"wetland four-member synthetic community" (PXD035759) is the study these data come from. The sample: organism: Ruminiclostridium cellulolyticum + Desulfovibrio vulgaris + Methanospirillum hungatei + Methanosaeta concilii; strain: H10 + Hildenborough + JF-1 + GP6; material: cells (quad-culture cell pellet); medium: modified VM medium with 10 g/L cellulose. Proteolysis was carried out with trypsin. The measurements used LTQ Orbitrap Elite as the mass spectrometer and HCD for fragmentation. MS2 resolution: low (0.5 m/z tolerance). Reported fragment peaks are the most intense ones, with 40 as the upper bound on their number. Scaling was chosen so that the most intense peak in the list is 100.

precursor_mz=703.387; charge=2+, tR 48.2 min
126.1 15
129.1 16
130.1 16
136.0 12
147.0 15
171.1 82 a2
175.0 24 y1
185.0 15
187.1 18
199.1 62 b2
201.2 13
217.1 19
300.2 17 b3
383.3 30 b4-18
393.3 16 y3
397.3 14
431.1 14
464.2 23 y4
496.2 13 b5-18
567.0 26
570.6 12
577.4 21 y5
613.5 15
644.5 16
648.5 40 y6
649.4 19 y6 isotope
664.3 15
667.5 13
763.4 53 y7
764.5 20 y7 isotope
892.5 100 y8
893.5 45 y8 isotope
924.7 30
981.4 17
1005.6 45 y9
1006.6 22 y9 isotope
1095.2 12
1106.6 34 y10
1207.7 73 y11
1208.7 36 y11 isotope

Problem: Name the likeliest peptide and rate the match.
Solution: VVTTIEDAIAFAR - 99%

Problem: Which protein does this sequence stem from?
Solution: Carbamoyl phosphate synthase large chain (carB, B8I773, Ruminiclostridium cellulolyticum), residues 148 to 160.

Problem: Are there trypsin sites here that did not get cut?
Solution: No.

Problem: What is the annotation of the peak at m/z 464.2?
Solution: Peak at m/z 464.2, assigned y4: the last 4 residues (AFAR), charge 1+.

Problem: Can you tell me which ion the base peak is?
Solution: m/z 892.5 is labelled y8, which refers to the last 8 residues (EDAIAFAR), charge 1+.